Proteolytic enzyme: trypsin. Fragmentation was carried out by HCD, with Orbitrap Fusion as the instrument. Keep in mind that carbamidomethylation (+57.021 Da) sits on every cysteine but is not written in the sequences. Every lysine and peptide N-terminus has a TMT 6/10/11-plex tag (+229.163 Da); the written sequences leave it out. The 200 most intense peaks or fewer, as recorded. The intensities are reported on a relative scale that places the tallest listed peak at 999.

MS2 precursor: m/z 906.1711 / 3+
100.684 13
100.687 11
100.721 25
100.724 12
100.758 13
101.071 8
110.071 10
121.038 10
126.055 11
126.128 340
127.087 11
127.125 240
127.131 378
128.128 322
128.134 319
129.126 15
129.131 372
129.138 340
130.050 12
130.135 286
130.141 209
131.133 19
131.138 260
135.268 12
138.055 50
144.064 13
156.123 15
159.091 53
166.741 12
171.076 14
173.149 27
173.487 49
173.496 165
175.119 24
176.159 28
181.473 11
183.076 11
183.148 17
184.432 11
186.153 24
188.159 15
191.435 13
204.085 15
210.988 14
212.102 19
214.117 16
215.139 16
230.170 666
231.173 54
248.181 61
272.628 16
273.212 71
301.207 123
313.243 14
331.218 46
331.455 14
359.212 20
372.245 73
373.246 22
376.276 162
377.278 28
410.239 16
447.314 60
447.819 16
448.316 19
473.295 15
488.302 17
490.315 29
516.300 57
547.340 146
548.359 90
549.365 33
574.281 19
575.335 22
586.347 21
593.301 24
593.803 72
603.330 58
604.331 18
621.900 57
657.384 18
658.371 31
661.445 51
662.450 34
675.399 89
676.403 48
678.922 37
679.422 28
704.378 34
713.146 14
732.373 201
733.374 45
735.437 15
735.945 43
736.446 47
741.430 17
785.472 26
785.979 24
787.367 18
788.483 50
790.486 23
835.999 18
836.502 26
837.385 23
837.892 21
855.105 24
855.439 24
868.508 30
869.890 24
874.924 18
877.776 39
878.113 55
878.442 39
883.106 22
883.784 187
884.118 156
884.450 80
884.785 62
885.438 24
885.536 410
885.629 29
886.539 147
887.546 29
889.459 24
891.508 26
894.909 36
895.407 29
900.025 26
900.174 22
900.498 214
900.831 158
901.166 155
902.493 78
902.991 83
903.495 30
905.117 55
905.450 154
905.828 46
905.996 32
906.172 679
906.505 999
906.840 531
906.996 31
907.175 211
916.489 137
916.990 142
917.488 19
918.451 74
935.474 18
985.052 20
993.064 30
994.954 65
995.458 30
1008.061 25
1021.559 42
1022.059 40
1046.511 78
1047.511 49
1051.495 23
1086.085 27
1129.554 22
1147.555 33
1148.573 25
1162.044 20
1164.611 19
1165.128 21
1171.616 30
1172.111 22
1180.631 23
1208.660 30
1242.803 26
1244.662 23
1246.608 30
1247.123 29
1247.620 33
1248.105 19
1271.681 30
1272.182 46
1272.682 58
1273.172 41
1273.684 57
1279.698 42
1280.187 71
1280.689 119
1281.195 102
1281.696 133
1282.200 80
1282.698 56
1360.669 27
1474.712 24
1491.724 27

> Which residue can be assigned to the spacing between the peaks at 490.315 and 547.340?
Gap: 57.025 | Match: glycine (G) | Residue mass: 57.021

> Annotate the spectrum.
y1 +K (376.28), y2 +N (490.32), y3 +G (547.34), y4 +Q (675.40), y5 +I (788.48), y6 +P (885.54), y7 +K (1242.80), y7 2+ (621.90), y8 2+ +N (678.92), y9 2+ +N (735.95), y10 2+ +V (785.47), y11 2+ +T (836.00), y12 2+ +Q (900.03), y13 2+ +W (993.06), y18 2+ (1208.66), b1 +A (301.21), b2 +A (372.25), b4 +GS (516.30), b5 +S (603.33), b6 +E (732.37), b7 +W (918.45), b8 +Q (1046.51), b9 +T (1147.56), b11 +VN (1360.67), b12 +N (1474.71), b13 2+ +K (916.49), b15 2+ +PI (1021.56), y2-NH3 (473.30), y4-H2O (657.38), y4-NH3 (658.37), y6-NH3 (868.51), y17-NH3 2+ (1164.61), b9-H2O (1129.55), a1 (273.21), a4 (488.30), a5 (575.34), a6 (704.38), p-H2O 3+ (900.17), p-NH3 3+ (900.50), p 3+ (906.17), int VN (214.12), int NNK (586.35), Imm-Q (101.07), Imm-W (159.09), intact tag (230.17), reporter ion (126.13), reporter ion (127.13), reporter ion (127.13), reporter ion (128.13), reporter ion (128.13), reporter ion (129.13), reporter ion (129.13), reporter ion (129.14), reporter ion (130.14), reporter ion (130.14), reporter ion (131.13), reporter ion (131.14), intact tag M+1 (231.17), b2 M+1 (373.25), y1 M+1 (377.28), b5 M+1 (604.33), y4 M+1 (676.40), y8 2+ M+1 (679.42), b6 M+1 (733.37), y9 2+ M+1 (736.45), y10 2+ M+1 (785.98), y11 2+ M+1 (836.50), y6 M+1 (886.54), y6 M+2 (887.55), p-NH3 3+ M+1 (900.83), p-NH3 3+ M+2 (901.17), p 3+ M+1 (906.51), p 3+ M+2 (906.84), p 3+ M+3 (907.18), b13 2+ M+1 (916.99), b13 2+ M+2 (917.49), b15 2+ M+1 (1022.06), b8 M+1 (1047.51)

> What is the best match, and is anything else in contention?
- AAGSSEWQTVNNKPIQGNK - 99%

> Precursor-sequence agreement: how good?
Expected m/z 906.1710; deviation +0.1 ppm.